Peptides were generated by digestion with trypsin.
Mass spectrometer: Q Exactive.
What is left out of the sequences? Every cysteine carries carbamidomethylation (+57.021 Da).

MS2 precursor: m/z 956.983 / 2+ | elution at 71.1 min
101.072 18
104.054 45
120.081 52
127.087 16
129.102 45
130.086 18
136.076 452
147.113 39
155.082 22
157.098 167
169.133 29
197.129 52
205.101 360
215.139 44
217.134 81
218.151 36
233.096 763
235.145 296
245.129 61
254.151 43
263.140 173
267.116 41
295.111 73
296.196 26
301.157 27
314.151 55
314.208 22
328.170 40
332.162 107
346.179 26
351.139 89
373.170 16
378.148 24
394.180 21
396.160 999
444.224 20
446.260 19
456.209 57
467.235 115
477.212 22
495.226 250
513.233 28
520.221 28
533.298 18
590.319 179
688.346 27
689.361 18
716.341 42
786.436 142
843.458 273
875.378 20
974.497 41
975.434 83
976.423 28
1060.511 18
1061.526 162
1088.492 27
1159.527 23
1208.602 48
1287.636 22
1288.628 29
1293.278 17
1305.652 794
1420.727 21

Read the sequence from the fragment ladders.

The precursor appears at m/z 956.983 with charge 2+; its neutral mass is 1911.951 Da.

y ladder from the C-terminus, baseline water + proton = 19.018:
y1 147.113: +128.095 = K
y2 218.151: +71.038 = A
y4 446.260: +228.109 = a mass that would fit D + L/I, or E + V, or M + P
y5 533.298: +87.038 = S
y6 590.319: +57.021 = G
y8 786.436: +196.117 = a mass that would fit P + V
y9 843.458: +57.022 = G
y10 974.497: +131.039 = M
y11 1061.526: +87.029 = S
y12 1208.602: +147.076 = F
y13 1305.652: +97.050 = P
Subtracting the last y ion from MH+: 607.31 = unidentified residues

b ladder (N-terminus first), start = proton (1.007):
b2 233.096: +232.089 = a mass that would fit M + T
b3 396.160: +163.064 = Y
b4 495.226: +99.066 = V

Given the precursor mass, the b ion at 495.226 and the y ion at 1305.652 break bonds that are 113.09 apart: L/I

These singly charged ions give only part of the sequence: [232.089]YVLPFSMG[196.117]GS[228.109]AK. Leu and Ile weigh the same, so both are written L.

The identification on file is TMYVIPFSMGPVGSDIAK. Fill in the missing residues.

The gap of 232.089 is TM, calculated 232.088.
The gap of 196.117 is PV, calculated 196.121.
The gap of 228.109 is DI, calculated 228.111.
Total: 1911.947 Da calculated, 1911.951 Da from the precursor.

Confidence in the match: 99%
Peaks accounted for: 104.054 Imm-M; 120.081 Imm-F; 127.087 internal-GP-CO; 129.102 y1-H2O; 130.086 y1-NH3; 136.076 Imm-Y; 147.113 y1; 155.082 internal-GP; 157.098 internal-VG; 169.133 internal-PV-CO; 197.129 internal-PV; 205.101 a2; 217.134 internal-PF-CO; 218.151 y2; 233.096 b2; 235.145 internal-YV-CO; 245.129 internal-PF; 254.151 internal-GPV; 263.140 internal-YV; 267.116 internal-MY-CO; 295.111 internal-MY; 314.151 internal-PFS-H2O; 314.208 y3-NH3; 332.162 internal-PFS; 373.170 internal-GSDI; 378.148 b3-H2O; 394.180 internal-MYV; 396.160 b3; 446.260 y4; 456.209 internal-PVGSD; 467.235 a4; 477.212 b4-H2O; 495.226 b4; 520.221 internal-PFSMG; 533.298 y5; 590.319 y6; 786.436 y8; 843.458 y9; 974.497 y10; 1061.526 y11; 1208.602 y12; 1287.636 y13-H2O; 1288.628 y13-NH3; 1305.652 y13